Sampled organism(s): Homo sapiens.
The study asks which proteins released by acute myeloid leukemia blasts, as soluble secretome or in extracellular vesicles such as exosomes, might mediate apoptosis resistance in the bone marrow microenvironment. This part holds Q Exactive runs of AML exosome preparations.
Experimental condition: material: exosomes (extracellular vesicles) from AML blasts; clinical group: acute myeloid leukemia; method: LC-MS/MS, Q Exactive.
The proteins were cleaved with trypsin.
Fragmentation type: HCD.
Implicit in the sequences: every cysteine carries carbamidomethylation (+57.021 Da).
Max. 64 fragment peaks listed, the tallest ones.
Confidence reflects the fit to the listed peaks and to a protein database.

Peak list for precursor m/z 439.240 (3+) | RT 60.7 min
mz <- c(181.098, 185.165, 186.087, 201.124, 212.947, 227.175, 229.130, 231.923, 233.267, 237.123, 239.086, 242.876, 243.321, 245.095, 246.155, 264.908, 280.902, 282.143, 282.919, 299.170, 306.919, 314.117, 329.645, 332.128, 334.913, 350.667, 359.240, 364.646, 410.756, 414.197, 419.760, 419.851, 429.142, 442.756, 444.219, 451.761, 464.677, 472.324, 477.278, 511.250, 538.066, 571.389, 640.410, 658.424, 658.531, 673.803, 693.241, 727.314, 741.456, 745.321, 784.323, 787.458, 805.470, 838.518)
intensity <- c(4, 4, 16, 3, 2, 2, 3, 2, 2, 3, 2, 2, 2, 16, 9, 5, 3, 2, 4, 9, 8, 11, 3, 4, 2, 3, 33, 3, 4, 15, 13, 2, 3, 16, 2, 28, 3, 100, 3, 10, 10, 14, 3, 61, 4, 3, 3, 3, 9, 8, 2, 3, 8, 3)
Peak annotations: 186.09 = b2 | 227.18 = int(LL) | 229.13 = y2-NH3 | 245.10 = int(PM[Oxidation]) | 246.16 = y2 | 282.14 = b3-NH3 | 299.17 = b3 | 314.12 = int(PM[Oxidation]S-H2O) | 332.13 = int(PM[Oxidation]S) | 359.24 = y3 | 414.20 = b4 | 419.76 = y8-CH4SO++ | 442.76 = y8-H2O++ | 451.76 = y8++ | 472.32 = y4 | 511.25 = b5 | 571.39 = y5 | 640.41 = y6-H2O | 658.42 = y6 | 727.31 = b7-H2O | 741.46 = y7-CH4SO | 745.32 = b7 | 787.46 = y7-H2O | 805.47 = y7 | 838.52 = y8-CH4SO
What it could be: {"NALDPM[Oxidation]SVLLAR": 0.99}
Modifications: oxidation on M6 | Formula: C56H98N16O18S | Explained intensity: 81% | Cleavages seen: 9 of 11 | Source protein: Lysosomal Pro-X carboxypeptidase (PRCP, P42785) | Position in protein: 463-474 | Precursor neutral mass: 1314.698 Da | Stretches of unproven order: N1-A2, A11-R12